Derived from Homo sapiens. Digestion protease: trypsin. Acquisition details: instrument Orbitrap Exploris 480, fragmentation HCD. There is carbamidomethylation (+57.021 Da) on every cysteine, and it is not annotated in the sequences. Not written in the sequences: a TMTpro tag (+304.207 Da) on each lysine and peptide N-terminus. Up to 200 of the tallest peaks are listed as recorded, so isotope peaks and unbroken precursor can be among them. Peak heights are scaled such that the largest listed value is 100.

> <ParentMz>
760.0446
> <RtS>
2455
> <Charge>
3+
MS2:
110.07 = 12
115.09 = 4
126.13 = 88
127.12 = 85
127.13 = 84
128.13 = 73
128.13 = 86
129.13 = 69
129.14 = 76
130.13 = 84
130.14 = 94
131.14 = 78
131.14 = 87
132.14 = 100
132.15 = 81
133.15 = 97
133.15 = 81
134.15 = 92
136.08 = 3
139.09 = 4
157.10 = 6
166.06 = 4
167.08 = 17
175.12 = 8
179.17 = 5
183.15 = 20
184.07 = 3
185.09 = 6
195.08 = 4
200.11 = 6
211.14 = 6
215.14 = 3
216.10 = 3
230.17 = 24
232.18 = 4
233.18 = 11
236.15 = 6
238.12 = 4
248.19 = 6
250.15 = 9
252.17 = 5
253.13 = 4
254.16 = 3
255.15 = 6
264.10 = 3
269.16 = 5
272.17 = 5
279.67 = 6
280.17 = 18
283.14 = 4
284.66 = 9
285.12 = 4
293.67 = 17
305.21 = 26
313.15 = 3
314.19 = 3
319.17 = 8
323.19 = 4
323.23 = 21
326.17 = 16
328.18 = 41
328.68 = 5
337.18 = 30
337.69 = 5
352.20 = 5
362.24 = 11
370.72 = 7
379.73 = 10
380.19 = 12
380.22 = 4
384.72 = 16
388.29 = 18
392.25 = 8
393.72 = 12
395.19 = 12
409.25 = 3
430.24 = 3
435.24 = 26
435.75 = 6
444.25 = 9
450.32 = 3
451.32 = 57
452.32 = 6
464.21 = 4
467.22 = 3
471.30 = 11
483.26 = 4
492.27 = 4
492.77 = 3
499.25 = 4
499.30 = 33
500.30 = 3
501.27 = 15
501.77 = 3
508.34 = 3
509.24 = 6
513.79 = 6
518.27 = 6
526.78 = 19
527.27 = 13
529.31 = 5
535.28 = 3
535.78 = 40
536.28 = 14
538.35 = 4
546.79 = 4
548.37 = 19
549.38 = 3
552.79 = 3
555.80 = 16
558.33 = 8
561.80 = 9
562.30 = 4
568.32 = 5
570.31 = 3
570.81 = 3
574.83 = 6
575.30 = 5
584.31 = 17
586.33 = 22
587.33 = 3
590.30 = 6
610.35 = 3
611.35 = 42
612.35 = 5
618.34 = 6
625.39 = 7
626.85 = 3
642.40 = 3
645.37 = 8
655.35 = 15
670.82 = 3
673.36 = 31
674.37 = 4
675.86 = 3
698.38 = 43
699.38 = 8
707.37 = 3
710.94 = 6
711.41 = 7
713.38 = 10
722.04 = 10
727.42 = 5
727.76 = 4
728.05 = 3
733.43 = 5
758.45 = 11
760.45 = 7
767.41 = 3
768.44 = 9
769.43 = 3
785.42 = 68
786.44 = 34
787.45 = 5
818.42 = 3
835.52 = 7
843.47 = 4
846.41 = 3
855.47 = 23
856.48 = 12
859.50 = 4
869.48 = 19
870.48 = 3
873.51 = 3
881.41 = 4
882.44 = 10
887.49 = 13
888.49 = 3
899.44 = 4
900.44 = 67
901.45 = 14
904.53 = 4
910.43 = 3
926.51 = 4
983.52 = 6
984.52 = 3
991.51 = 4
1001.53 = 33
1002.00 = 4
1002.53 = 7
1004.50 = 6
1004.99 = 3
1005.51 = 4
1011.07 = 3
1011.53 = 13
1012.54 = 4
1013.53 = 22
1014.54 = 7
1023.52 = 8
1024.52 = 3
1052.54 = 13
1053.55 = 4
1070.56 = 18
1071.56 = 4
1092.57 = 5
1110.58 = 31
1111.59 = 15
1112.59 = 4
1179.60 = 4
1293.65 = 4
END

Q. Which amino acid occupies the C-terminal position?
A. Lysine, i.e. K.

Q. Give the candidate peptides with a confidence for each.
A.
1. GHSSLTNS[+79.9663]PLDSSCK, probable, 90%

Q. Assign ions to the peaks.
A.
y1: 451.32
y2: 611.35
y3: 698.38
y4: 785.42
y5: 900.44
y6: 1013.53
y7: 1110.58
y7²⁺: 555.80
b1: 362.24
b2: 499.30
b2²⁺: 250.15
b3: 586.33
b3²⁺: 293.67
b4: 673.36
b4²⁺: 337.18
b5: 786.44
b5²⁺: 393.72
b6: 887.49
b6²⁺: 444.25
b7: 1001.53
b7²⁺: 501.27
y5-H2O: 882.44
y7-H2O: 1092.57
y7-H2O²⁺: 546.79
y8-H3PO4: 1179.60
y8-H3PO4²⁺: 590.30
y9-H3PO4: 1293.65
y13-H2O²⁺: 881.41
b3-H2O: 568.32
b3-H2O²⁺: 284.66
b4-H2O: 655.35
b4-H2O²⁺: 328.18
b5-H2O: 768.44
b5-H2O²⁺: 384.72
b6-H2O: 869.48
b6-H2O²⁺: 435.24
b7-H2O: 983.52
b7-H2O²⁺: 492.27
b8-H3PO4: 1070.56
b8-H3PO4²⁺: 535.78
b9-H3PO4²⁺: 584.31
a2: 471.30
a3: 558.33
a4: 645.37
a5: 758.45
a6: 859.50
internal-PL-CO: 183.15
internal-PL: 211.14
internal-LT: 215.14
internal-TN: 216.10
internal-PLD: 326.17
immonium H: 110.07
intact tag: 305.21
reporter ion: 126.13
reporter ion: 127.12
reporter ion: 127.13
reporter ion: 128.13
reporter ion: 128.13
reporter ion: 129.13
reporter ion: 129.14
reporter ion: 130.13
reporter ion: 130.14
reporter ion: 131.14
reporter ion: 131.14
reporter ion: 132.14
reporter ion: 132.15
reporter ion: 133.15
reporter ion: 133.15
reporter ion: 134.15
b4-H2O²⁺+i: 328.68
b4²⁺+i: 337.69
b6-H2O²⁺+i: 435.75
y1+i: 452.32
b7-H2O²⁺+i: 492.77
b2+i: 500.30
b7²⁺+i: 501.77
b8-H3PO4²⁺+i: 536.28
b3+i: 587.33
y2+i: 612.35
b4+i: 674.37
y3+i: 699.38
b5-H2O+i: 769.43
b5+i: 787.45
b6-H2O+i: 870.48
b6+i: 888.49
y5+i: 901.45
b7-H2O+i: 984.52
b7+i: 1002.53
y6+i: 1014.54
b8-H3PO4+i: 1071.56
y7+i: 1111.59
y7+2i: 1112.59

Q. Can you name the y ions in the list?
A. y1, y2, y3, y4, y5, y6 and y7.

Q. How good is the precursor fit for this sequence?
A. Taking 760.0392 as the calculated m/z, the error equals +7.1 ppm.

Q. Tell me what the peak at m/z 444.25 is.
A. m/z 444.25 is b6²⁺: the first 6 residues (GHSSLT), charge 2+.